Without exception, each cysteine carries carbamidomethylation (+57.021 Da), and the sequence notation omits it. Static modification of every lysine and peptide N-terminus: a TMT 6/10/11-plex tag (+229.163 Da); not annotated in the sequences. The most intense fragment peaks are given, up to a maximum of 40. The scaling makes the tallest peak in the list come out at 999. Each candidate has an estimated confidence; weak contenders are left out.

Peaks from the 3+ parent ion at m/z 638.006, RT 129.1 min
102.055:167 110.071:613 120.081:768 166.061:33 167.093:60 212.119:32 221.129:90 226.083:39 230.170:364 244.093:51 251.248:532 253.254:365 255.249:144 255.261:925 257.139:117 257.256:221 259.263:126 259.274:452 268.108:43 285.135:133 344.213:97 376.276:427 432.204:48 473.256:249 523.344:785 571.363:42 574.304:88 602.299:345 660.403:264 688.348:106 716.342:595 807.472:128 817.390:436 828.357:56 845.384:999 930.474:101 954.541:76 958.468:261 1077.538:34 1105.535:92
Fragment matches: 376.28 y1 +K; 523.34 y2 +F; 660.40 y3 +H; 807.47 y4 +F; 954.54 y5 +F; 344.21 b1 +N; 473.26 b2 +E; 602.30 b3 +E; 716.34 b4 +N; 845.38 b5 +E; 958.47 b6 +I; 1105.54 b7 +F; 828.36 b5-NH3; 574.30 a3; 688.35 a4; 817.39 a5; 930.47 a6; 1077.54 a7; 226.08 int(EN-H2O); 244.09 int(EN); 257.14 int(FH-CO); 285.14 int(FH); 432.20 int(FFH); 102.06 imm(E); 110.07 imm(H); 120.08 imm(F); 230.17 tag ion
Rank 1: NEENEIFFHFK (0.99)
Chemical formula: C84[13C]8H132N18[15N]2O24
Theoretical neutral mass: 1910.9932 Da
Explained intensity: 71%
Backbone bonds with an ion: 10 of 10
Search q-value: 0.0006
Protein match: Transglutaminase 1 (MGAL_10B021275, A0A8B6FEN0)
Protein positions: 123-133
Organism: Mytilus galloprovincialis

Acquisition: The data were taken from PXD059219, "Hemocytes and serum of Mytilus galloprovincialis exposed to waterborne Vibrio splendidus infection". Taxon: Mytilus galloprovincialis. The enzyme used for digestion was trypsin. Acquisition instrument: LTQ Orbitrap Elite.